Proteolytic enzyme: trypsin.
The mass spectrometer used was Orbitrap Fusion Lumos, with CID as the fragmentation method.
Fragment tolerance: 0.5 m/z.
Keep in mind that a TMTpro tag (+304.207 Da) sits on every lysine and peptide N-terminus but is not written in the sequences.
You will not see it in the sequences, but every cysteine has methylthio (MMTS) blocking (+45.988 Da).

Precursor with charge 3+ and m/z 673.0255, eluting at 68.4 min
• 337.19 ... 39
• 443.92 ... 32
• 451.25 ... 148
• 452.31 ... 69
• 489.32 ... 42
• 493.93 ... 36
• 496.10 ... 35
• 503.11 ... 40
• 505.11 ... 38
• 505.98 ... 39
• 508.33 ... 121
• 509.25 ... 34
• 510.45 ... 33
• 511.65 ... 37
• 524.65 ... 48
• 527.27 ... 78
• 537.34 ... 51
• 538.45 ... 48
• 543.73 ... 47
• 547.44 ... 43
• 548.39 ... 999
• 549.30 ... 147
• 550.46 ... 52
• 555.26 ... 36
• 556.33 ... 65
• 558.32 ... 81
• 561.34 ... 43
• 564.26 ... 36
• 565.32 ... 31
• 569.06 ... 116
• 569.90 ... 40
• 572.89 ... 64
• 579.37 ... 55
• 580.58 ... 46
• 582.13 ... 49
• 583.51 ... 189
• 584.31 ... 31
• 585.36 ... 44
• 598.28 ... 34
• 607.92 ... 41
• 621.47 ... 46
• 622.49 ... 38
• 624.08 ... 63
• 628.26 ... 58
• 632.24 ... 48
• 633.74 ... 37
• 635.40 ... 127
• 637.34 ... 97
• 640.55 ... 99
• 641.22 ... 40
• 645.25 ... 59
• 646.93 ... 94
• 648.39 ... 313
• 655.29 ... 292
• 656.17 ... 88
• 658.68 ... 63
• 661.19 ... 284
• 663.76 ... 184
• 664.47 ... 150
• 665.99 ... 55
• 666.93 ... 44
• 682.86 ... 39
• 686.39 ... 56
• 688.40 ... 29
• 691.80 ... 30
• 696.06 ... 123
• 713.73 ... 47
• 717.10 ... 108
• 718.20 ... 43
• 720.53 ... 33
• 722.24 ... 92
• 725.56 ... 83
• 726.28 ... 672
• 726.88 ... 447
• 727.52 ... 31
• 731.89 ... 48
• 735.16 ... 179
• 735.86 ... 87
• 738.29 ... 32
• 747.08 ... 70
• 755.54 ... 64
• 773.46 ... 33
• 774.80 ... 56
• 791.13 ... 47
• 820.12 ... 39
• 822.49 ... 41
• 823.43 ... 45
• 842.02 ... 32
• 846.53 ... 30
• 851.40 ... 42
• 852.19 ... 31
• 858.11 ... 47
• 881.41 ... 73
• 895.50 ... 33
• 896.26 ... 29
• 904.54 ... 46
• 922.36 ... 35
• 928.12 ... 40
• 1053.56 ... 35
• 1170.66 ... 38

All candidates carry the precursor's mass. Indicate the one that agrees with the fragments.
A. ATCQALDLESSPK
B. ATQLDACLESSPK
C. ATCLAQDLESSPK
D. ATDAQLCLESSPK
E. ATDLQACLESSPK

D, i.e. ATDAQLCLESSPK. The b and y ion matches total 8 for A, 8 for B, 7 for C, 10 for D and 8 for E.

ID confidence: firm
Ions assigned: 451.25 -> y1 +K | 548.39 -> y2 +P | 635.40 -> y3 +S | 722.24 -> y4 +S | 851.40 -> y5 +E | 904.54 -> b6 | 1053.56 -> b7 +C | 648.39 -> b9++ +LE | 735.16 -> b11++ +SS | 726.28 -> b11-H2O++ | 549.30 -> y2 isotope